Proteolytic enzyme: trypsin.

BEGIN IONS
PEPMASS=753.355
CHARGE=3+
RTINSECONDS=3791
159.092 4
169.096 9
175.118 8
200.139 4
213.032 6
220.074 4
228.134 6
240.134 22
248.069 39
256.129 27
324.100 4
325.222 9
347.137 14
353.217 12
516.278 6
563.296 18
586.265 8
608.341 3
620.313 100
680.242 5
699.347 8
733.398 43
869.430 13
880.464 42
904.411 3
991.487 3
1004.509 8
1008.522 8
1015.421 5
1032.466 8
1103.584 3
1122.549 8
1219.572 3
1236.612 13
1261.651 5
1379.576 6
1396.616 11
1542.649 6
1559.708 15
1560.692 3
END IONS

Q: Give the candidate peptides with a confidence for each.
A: SC[Carbamidomethyl]VPAAIYC[Carbamidomethyl]NNQFIGPYQR, very high, 99%

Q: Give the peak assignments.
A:
y1: 175.118
y4: 563.296
y5: 620.313
y6: 733.398
y7: 880.464
y8: 1008.522
y10: 1236.612
y12: 1559.708
b2: 248.069
b3: 347.137
b6: 586.265
b7: 699.347
y8-NH3: 991.487
y10-NH3: 1219.572
a2: 220.074
PA internal: 169.096
PAA internal: 240.134
YC[Carbamidomethyl] internal: 324.100
PAAI internal: 353.217
PAAIY internal: 516.278

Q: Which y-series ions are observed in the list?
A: y1, y4, y5, y6, y7, y8, y10 and y12.

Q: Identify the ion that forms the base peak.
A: The ion observed at m/z 620.313 is y5. It represents the last 5 residues (GPYQR), charge 1+.

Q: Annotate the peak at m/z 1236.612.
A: The ion at m/z 1236.612 is y10, corresponding to the last 10 residues (NNQFIGPYQR), charge 1+.

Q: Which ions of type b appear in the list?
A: b2, b3, b6 and b7.